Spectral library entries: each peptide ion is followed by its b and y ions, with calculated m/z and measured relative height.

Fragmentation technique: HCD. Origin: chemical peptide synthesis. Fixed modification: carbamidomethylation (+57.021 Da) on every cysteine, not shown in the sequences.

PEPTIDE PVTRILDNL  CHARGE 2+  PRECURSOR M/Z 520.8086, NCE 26
132.102	174	y1
197.128	337	b2
246.145	174	y2
298.176	46	b3
340.726	70	b6++
361.172	128	y3
398.240	232	b7++
454.277	70	b4
455.261	534	b8++
474.256	35	y4
567.361	116	b5
680.445	395	b6
743.441	58	y6
795.472	476	b7
844.489	999	y7
909.515	441	b8
943.557	244	y8

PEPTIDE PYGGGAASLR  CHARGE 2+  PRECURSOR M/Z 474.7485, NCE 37
175.119	170	y1
261.123	80	b2
288.203	30	y2
318.145	30	b3
375.235	30	y3
432.188	10	b5
446.272	40	y4
517.309	30	y5
574.331	60	y6
631.352	140	y7
688.374	999	y8
851.437	619	y9

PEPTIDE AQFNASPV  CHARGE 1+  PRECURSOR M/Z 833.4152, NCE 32
200.103	919	b2
215.139	999	y2
302.171	220	y3
347.171	270	b3
461.214	260	b4
532.251	559	b5
619.283	340	b6
634.320	30	y6
716.336	20	b7